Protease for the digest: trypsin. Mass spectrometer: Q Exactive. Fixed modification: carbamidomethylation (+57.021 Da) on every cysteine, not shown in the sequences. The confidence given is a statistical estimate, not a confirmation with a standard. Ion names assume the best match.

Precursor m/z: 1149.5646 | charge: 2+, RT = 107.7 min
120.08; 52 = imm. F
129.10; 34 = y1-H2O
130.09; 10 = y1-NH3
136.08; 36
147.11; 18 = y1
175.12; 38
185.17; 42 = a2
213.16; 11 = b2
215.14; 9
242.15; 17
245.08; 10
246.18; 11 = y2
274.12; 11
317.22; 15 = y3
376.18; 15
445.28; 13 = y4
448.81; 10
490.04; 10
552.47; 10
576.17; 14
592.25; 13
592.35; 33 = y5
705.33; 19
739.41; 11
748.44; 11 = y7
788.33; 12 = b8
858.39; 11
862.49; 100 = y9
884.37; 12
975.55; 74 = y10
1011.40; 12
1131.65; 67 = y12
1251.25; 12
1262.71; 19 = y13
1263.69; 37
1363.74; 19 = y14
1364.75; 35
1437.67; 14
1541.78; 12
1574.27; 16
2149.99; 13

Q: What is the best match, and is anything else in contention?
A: IVDDCGGAFTMGVIGGGVFQAVK
Match confidence: 99%
Could also be: n/a

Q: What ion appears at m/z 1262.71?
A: Peak at m/z 1262.71, assigned y13: the last 13 residues (MGVIGGGVFQAVK), charge 1+.